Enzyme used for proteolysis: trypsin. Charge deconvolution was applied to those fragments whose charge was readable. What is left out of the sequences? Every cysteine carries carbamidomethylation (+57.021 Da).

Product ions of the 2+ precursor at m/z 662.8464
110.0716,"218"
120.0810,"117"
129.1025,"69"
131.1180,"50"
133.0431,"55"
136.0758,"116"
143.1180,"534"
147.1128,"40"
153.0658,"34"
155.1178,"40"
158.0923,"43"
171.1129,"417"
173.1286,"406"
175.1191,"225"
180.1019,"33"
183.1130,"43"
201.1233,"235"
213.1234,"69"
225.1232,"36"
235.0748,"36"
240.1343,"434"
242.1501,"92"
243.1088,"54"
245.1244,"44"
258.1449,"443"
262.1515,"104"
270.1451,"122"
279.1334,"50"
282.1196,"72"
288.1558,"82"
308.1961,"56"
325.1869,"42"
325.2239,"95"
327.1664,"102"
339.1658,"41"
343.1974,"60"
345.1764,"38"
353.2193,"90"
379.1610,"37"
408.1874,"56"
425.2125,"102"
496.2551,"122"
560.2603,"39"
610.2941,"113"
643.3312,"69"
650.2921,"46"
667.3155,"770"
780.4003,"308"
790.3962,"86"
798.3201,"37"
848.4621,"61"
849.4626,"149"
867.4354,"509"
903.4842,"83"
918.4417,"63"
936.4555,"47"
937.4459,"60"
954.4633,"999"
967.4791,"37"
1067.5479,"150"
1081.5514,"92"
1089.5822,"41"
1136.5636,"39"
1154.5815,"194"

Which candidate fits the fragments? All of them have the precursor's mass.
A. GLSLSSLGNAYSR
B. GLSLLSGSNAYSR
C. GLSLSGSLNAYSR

A
Match counts for b and y ions: 13 for A, 10 for B and 11 for C.

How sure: 99%
Ions assigned: 136.0758: immonium Y; 143.1180: a2; 158.0923: y1-NH3; 171.1129: b2; 173.1286: int(LS-CO); 175.1191: y1; 183.1130: int(LS-H2O); 201.1233: int(LS); 240.1343: b3-H2O; 243.1088: int(GNA); 245.1244: y2-NH3; 258.1449: b3; 262.1515: y2; 270.1451: int(SLS-H2O); 288.1558: int(SLS); 345.1764: int(SSLG); 353.2193: b4-H2O; 408.1874: y3-NH3; 425.2125: y3; 496.2551: y4; 610.2941: y5; 650.2921: y6-NH3; 667.3155: y6; 780.4003: y7; 867.4354: y8; 936.4555: y9-H2O; 937.4459: y9-NH3; 954.4633: y9; 1067.5479: y10; 1136.5636: y11-H2O; 1154.5815: y11